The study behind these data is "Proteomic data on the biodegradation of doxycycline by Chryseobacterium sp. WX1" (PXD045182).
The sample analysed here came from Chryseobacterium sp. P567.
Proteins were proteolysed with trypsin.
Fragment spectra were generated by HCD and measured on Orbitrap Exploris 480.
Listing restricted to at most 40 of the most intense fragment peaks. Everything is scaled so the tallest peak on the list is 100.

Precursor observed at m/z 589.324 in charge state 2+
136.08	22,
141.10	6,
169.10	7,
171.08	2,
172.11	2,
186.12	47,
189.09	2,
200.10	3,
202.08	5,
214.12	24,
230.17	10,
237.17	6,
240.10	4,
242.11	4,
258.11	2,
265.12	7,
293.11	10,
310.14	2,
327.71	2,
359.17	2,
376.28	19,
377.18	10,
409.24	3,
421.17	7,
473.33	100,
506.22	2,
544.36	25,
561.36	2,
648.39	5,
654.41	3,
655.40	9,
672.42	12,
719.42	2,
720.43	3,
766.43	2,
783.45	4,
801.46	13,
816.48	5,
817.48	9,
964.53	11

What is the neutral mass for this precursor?
(m/z − 1.00728) × 2 = 1176.633 Da.

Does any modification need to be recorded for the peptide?
Yes. Reportable: a TMT 6/10/11-plex tag on K8.

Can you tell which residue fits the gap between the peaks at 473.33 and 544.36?
The step is 71.03; alanine (A) has residue mass 71.04 and matches it.

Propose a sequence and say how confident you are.
* NVYEQAPK(tmt)	confident, 99%

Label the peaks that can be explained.
136.08	immonium Y
141.10	int. AP-CO
169.10	int. AP
172.11	int. QA-CO
186.12	a2
200.10	int. QA
214.12	b2
230.17	intact tag
240.10	int. EQ-H2O
258.11	int. EQ
265.12	int. YE-CO
293.11	int. YE
359.17	b3-H2O
376.28	y1
377.18	b3
421.17	int. YEQ
473.33	y2
506.22	b4
544.36	y3
654.41	y4-H2O
655.40	y4-NH3
672.42	y4
783.45	y5-H2O
801.46	y5
964.53	y6

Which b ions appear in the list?
b2, b3 and b4.